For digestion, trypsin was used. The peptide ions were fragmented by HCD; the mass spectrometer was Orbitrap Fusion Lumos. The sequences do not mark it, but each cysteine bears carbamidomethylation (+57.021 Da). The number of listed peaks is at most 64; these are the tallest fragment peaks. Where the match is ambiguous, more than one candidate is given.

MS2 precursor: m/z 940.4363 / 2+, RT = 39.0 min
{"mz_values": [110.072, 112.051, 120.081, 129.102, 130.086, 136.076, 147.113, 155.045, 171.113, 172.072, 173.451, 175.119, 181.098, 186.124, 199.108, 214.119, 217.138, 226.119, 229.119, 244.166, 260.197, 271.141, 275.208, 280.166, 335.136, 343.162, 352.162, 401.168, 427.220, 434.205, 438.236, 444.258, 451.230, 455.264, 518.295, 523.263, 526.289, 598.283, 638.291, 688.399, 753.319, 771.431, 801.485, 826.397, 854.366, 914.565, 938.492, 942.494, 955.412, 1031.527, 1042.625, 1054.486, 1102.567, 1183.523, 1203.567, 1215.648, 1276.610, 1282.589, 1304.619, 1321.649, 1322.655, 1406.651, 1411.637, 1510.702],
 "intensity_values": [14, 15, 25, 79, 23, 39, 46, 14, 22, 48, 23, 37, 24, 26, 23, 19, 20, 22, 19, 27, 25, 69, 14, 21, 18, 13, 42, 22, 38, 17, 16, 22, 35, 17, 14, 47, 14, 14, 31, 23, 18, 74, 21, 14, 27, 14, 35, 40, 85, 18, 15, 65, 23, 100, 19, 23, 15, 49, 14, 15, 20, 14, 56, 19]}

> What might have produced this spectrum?
* GNPTVEVEVTTDDGAYGR | 0.99

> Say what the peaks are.
175.12: y1
523.26: y5
638.29: y6
753.32: y7
854.37: y8
955.41: y9
1054.49: y10
1183.52: y11
1282.59: y12
1411.64: y13
1510.70: y14
172.07: b2
598.28: b6
826.40: b8
155.05: b2-NH3
352.16: b4-H2O
451.23: b5-H2O
427.22: internal PTVE
526.29: internal PTVEV
136.08: immonium Y

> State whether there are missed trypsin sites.
None.